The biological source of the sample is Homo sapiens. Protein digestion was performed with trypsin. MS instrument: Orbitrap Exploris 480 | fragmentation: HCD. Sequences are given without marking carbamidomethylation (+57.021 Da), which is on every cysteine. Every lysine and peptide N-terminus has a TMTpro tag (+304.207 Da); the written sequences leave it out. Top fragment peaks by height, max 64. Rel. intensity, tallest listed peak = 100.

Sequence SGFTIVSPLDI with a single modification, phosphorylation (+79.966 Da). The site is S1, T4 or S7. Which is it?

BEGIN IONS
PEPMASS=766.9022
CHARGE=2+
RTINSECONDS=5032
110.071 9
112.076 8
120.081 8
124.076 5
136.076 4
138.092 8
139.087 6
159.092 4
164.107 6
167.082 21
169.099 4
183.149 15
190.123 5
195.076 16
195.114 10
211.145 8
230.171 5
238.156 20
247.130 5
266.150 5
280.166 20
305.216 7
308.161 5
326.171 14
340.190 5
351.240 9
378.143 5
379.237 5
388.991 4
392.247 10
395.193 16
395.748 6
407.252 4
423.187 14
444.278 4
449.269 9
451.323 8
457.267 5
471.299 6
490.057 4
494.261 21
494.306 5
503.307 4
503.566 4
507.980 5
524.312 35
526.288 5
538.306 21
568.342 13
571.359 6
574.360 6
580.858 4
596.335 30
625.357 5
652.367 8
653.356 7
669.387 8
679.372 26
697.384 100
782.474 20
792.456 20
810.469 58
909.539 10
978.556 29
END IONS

b4 at 697.384, b5 at 810.469 and b6 at 909.539: consistent with S7, not with T4. What is seen for b3 at 596.335, b4 at 697.384 and b5 at 810.469 fits S7 and does not fit S1. Assigned site S7: SGFTIVS[Phospho]PLDI.

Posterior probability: 99%
Assignments:
y2 247.13
y4 457.27
b1 392.25
b2 449.27
b3 596.34
b4 697.38
b5 810.47
b6 909.54
y5-H3PO4 526.29
y6-H3PO4 625.36
b4-H2O 679.37
b5-H2O 792.46
b7-H3PO4 978.56
a3 568.34
a4 669.39
a5 782.47
int(PL-CO) 183.15
int(PL) 211.15
int(PLD) 326.17
int(S[Phospho]PL) 378.14
Imm-F 120.08
tag ion 305.22